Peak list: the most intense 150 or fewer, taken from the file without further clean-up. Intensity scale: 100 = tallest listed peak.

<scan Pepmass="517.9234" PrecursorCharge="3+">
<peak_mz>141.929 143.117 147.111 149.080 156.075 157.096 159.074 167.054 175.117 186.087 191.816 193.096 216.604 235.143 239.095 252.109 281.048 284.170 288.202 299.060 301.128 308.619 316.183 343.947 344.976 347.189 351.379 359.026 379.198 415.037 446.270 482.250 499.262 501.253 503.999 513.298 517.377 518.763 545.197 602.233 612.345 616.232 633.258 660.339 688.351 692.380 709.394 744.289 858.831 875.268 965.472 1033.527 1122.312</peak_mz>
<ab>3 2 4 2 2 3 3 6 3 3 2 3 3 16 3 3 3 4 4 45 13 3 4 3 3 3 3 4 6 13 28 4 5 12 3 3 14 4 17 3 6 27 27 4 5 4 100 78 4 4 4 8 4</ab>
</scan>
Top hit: HYEDAQVPLTNHK
Estimated probability: 99%
Modifications: none | Chemical formula: C68H102N20O22 | Intensity explained: 48% | Cleavages seen: 9 of 12 | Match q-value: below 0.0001 | Observed mass: 1550.748 Da | Order taken from the database: H1-Y2, E3-D4, T10-N11
Assigned peaks: 147.111 y1+ +K, 284.170 y2+ +H, 499.262 y4+ +TN, 612.345 y5+ +L, 709.394 y6+ +P, 301.128 b2+ +HY, 545.197 b4+ +ED, 616.232 b5+ +A, 308.619 b5++, 744.289 b6+ +Q, 252.109 NH internal

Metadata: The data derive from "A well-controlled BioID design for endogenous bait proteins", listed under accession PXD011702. Source organism: Homo sapiens. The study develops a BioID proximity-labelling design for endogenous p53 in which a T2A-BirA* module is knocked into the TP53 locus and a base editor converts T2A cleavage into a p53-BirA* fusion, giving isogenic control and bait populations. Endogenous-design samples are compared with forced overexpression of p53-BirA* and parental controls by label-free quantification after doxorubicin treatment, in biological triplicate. Experimental condition: strain: HCT116; material: cells; treatment: doxorubicin and biotin; dose: doxorubicin 1 µM; biotin 50 µM; time: 24 h; medium: McCoy's 5A with dialyzed FBS; extract: streptavidin enrichment of biotinylated proteins. Digested with trypsin. Acquisition was done on Q Exactive. Note that fragments of known charge are reported as if singly charged.